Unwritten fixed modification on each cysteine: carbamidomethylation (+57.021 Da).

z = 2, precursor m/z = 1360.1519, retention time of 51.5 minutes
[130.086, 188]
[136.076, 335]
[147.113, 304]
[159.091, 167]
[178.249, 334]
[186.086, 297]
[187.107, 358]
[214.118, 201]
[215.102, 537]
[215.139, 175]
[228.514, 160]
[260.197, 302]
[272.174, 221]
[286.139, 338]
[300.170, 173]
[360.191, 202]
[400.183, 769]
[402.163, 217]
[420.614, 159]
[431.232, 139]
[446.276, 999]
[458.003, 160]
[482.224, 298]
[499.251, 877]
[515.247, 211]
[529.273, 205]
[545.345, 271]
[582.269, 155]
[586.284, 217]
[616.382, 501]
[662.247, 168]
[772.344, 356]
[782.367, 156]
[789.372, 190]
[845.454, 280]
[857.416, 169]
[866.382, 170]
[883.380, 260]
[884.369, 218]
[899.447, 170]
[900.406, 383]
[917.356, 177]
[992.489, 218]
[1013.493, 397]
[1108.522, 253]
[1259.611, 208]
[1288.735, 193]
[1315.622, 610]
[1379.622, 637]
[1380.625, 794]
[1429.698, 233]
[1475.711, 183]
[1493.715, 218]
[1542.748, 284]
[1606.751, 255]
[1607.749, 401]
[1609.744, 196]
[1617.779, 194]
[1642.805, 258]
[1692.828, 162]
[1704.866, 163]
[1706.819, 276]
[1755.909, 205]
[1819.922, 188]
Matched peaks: 446.276 y3; 499.251 b5; 1380.625 y12 M+1; 400.183 b4; 1379.622 y12; 1315.622 y12-CH4SO; 215.102 b2; 616.382 y5; 1607.749 y14 M+1; 1013.493 b10; 900.406 b9; 187.107 a2; 772.344 b8; 286.139 b3; 147.113 y1; 260.197 y2; 482.224 b5-NH3; 186.086 int. AN; 1542.748 y14-CH4SO; 845.454 y7; 545.345 y4; 883.380 b9-NH3; 1606.751 y14; 272.174 int. WL-CO; 992.489 y8; 586.284 b6; 402.163 int. SGEQ; 214.118 int. NV; 130.086 y1-NH3; 300.170 int. WL; 159.091 W immonium
ID: DVANVSGEQIVNIGSQDM[+15.9949]NDAVWLK isolated at M+1
Certainty: speculative, 30%
Also possible: DVANVSGEQIVNIGSQ[+0.9840]DM[+15.9949]NDAVWLK (speculative, 30%); DVANVSGEQIVN[+0.9840]IGSQDM[+15.9949]NDAVWLK (speculative, 25%); other (speculative, 15%)

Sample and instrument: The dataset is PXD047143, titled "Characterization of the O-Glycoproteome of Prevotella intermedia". The sample under study is from Prevotella intermedia ATCC 25611 = DSM 20706. Recorded for this sample: strain: ATCC 25611. Enzyme used for proteolysis: trypsin. MS instrument: Orbitrap Fusion Lumos.